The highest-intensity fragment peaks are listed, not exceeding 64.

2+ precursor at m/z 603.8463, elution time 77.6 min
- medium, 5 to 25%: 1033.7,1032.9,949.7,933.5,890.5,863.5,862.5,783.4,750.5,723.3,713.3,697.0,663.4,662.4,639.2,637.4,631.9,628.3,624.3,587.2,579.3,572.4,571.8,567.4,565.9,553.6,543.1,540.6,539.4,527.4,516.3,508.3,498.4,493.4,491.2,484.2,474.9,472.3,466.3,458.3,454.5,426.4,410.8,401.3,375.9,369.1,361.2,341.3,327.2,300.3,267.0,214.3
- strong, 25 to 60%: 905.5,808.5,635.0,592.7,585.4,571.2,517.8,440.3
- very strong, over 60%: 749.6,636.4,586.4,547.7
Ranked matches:
  SAVSLIGLYQR | 0.99
Modified residues: none
Monoisotopic mass: 1205.6768 Da
Error: +1.0 ppm
Explained intensity: 34%
Cleavages seen: 6 of 10
Protein: Probable glycolate oxidase iron-sulfur subunit (glcF, P94534)
Organism: Bacillus subtilis
Stretches of unproven order: S1-V3, Y9-R11
Assignments:
466.3 → y3
579.3 → y4
636.4 → y5
749.6 → y6
862.5 → y7
949.7 → y8
458.3 → b5
571.2 → b6
628.3 → b7
327.2 → b4-H2O
440.3 → b5-H2O
723.3 → b8-H2O
637.4 → y5 iso1
750.5 → y6 iso1

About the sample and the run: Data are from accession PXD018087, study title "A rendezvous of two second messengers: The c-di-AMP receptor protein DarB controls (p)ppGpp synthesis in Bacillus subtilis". Species of origin: Bacillus subtilis subsp. subtilis str. 168. Sample details: strain: 168; material: affinity pull-down eluate; extract: SDS-PAGE gel band, in-gel trypsin digest. Digestion enzyme: trypsin. Peptides were fragmented with CID. Fragments were measured at unit resolution, so match them within 0.5 m/z.